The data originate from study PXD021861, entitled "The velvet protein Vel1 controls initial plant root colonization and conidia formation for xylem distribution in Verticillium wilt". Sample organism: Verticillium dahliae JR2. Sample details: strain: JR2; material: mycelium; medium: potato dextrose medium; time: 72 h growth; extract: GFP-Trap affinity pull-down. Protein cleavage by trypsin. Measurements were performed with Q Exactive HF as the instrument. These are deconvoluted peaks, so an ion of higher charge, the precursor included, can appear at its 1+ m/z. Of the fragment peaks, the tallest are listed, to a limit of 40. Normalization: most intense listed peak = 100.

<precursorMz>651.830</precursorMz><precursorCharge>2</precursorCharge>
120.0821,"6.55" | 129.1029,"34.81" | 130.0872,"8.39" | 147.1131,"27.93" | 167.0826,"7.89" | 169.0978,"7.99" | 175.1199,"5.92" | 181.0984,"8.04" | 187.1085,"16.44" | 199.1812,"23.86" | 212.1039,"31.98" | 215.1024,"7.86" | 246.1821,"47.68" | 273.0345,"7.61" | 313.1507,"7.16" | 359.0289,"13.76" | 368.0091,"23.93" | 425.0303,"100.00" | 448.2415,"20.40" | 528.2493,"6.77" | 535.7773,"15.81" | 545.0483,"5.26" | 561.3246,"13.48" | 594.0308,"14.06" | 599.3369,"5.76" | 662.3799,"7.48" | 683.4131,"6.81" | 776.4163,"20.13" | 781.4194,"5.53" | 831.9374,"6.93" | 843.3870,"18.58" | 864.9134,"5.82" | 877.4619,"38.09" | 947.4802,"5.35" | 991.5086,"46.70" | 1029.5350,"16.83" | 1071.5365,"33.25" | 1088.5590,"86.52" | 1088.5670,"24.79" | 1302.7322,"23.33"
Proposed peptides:
#1 VDPNTNTISDVK | 0.99
Chemical formula: C54H91N15O22; Calculated monoisotopic mass: 1301.6463 Da; Explained intensity: 57%; Organism: Verticillium dahliae; Stretches of unproven order: V1-D2, S9-D10
Fragment ions:
120.0821,"6.55" [unassigned] | 129.1029,"34.81" [y1-H2O] | 130.0872,"8.39" [y1-NH3] | 147.1131,"27.93" [y1] | 167.0826,"7.89" [unassigned] | 169.0978,"7.99" [unassigned] | 175.1199,"5.92" [unassigned] | 181.0984,"8.04" [unassigned] | 187.1085,"16.44" [a2] | 199.1812,"23.86" [unassigned] | 212.1039,"31.98" [PN internal] | 215.1024,"7.86" [b2] | 246.1821,"47.68" [y2] | 273.0345,"7.61" [unassigned] | 313.1507,"7.16" [PNT internal] | 359.0289,"13.76" [unassigned] | 368.0091,"23.93" [unassigned] | 425.0303,"100.00" [unassigned] | 448.2415,"20.40" [y4] | 528.2493,"6.77" [unassigned] | 535.7773,"15.81" [y10-H2O 2+] | 545.0483,"5.26" [unassigned] | 561.3246,"13.48" [y5] | 594.0308,"14.06" [unassigned] | 599.3369,"5.76" [unassigned] | 662.3799,"7.48" [y6] | 683.4131,"6.81" [unassigned] | 776.4163,"20.13" [y7] | 781.4194,"5.53" [unassigned] | 831.9374,"6.93" [unassigned] | 843.3870,"18.58" [unassigned] | 864.9134,"5.82" [unassigned] | 877.4619,"38.09" [y8] | 947.4802,"5.35" [unassigned] | 991.5086,"46.70" [y9] | 1029.5350,"16.83" [unassigned] | 1071.5365,"33.25" [y10-NH3] | 1088.5590,"86.52" [y10] | 1088.5670,"24.79" [unassigned] | 1302.7322,"23.33" [unassigned]